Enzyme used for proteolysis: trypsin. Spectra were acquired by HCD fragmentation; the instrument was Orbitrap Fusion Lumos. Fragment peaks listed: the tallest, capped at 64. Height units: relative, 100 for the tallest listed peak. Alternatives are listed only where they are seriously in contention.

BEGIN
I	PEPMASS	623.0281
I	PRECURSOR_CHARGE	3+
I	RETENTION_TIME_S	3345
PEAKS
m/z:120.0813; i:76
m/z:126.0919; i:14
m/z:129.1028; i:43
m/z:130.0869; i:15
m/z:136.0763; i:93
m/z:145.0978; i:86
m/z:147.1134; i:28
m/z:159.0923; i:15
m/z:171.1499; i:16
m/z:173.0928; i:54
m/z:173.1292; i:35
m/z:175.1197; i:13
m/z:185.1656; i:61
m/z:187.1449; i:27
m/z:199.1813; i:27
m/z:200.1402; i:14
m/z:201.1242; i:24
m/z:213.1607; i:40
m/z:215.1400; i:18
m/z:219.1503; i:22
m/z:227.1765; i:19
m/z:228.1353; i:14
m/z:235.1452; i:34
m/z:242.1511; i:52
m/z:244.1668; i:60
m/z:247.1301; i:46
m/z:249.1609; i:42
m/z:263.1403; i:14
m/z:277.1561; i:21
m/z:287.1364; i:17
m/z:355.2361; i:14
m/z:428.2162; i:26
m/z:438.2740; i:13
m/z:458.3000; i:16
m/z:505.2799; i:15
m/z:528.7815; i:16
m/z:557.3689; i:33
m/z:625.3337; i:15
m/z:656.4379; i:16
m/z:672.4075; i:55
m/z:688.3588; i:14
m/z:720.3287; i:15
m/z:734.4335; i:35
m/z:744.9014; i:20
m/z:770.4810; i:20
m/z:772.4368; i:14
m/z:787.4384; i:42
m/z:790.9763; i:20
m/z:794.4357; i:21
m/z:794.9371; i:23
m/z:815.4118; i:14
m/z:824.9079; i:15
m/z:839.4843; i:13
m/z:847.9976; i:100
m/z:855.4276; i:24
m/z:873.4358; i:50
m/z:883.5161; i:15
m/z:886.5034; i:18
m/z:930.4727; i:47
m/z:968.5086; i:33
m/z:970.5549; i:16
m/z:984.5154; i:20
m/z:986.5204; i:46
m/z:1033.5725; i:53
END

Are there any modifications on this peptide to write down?
Modifications to report: none.

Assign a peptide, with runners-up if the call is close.
TANLLREEGLNIVSLPK - 0.99

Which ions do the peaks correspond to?
y1-H2O at 129.1028, y1-NH3 at 130.0869, a2 at 145.0978, y1 at 147.1134, b2 at 173.0928, y2 at 244.1668, b3 at 287.1364, y6 at 656.4379, y13^2 at 734.4335, y7 at 770.4810, y14^2 at 790.9763, y15-NH3^2 at 839.4843, y15^2 at 847.9976, y16^2 at 883.5161, b9 at 984.5154

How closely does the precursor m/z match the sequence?
From the calculated m/z, 623.0264, an error of +2.7 ppm follows.